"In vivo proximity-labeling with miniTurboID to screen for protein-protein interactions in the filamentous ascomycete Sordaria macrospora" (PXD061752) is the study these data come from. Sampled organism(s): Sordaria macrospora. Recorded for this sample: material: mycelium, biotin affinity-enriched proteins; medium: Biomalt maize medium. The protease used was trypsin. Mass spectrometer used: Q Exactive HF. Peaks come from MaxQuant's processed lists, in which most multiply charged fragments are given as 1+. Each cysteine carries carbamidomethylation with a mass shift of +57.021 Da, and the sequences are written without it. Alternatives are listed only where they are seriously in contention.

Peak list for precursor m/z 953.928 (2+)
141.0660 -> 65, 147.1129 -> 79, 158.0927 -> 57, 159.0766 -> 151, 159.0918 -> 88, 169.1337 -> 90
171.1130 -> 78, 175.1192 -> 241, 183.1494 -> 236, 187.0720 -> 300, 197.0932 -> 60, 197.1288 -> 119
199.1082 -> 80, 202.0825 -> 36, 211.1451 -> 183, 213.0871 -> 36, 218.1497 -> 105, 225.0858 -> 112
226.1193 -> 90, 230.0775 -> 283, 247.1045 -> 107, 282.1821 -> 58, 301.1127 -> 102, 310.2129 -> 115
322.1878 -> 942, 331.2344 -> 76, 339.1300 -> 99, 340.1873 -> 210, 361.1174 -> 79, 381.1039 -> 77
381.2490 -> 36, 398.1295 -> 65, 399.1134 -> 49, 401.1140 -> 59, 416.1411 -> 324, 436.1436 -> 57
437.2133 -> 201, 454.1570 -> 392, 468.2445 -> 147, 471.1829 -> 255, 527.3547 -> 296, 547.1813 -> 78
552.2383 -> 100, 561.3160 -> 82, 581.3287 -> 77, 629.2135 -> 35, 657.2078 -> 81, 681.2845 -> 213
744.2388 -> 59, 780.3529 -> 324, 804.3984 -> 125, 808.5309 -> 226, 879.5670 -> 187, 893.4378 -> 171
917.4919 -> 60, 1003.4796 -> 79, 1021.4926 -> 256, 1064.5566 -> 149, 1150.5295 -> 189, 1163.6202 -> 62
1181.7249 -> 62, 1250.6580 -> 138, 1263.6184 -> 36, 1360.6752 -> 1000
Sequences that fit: {"GENDMPLEQIVEDDFR": 0.99}
Modifications: none
Chemical formula: C80H123N21O31S
Theoretical neutral mass: 1905.8415 Da
Explained intensity: 61%
Backbone bonds with an ion: 14 of 15
Protein match: beta-glucosidase (SMACR_02293, A0A8S8ZHS7)
Residues: 384-399
Taxon: Sordaria macrospora
Annotated peaks: 158.0927 y1-NH3, 159.0766 a2, 175.1192 y1, 183.1494 internal PL-CO, 187.0720 b2, 202.0825 internal ND-CO, 211.1451 internal PL, 230.0775 internal ND, 301.1127 b3, 322.1878 y2, 340.1873 internal PLE, 361.1174 internal NDM, 398.1295 b4-H2O, 399.1134 b4-NH3, 416.1411 b4, 437.2133 y3, 468.2445 internal PLEQ, 547.1813 b5, 552.2383 y4, 581.3287 internal PLEQI, 681.2845 y5, 780.3529 y6, 893.4378 y7, 1003.4796 y8-H2O, 1021.4926 y8, 1150.5295 y9, 1263.6184 y10, 1360.6752 y11